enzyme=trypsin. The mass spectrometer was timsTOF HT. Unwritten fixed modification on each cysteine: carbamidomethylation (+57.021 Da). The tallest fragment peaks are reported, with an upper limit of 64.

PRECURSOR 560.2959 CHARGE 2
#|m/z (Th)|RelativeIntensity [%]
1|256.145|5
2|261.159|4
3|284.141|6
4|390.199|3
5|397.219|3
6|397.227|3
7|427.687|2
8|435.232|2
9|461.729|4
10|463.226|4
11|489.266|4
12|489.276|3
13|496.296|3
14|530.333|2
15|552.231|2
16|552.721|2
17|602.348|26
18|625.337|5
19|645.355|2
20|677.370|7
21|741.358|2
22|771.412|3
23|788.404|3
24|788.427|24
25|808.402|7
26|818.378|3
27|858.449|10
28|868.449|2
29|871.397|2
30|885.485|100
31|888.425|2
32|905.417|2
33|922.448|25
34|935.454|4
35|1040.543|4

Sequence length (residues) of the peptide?
Residue count: 9.

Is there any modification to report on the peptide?
None to report.

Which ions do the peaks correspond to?
y2 261.16, y3 390.20, y4 489.27, y5 602.35, y6 788.43, y7 885.49, y6-NH3 771.41, y7-NH3 868.45, int. PW-CO 256.15, int. PW 284.14, int. PWLV 496.30, int. PWLVE 625.34

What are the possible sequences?
AYPWLVENK - 99%

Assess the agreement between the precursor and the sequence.
Taking 560.2953 as the calculated m/z, the error equals +1.1 ppm.

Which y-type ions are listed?
y2, y3, y4, y5, y6 and y7.

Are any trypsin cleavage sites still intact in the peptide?
No missed sites.

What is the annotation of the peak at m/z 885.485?
The ion y7 accounts for m/z 885.485: the last 7 residues (PWLVENK), charge 1+.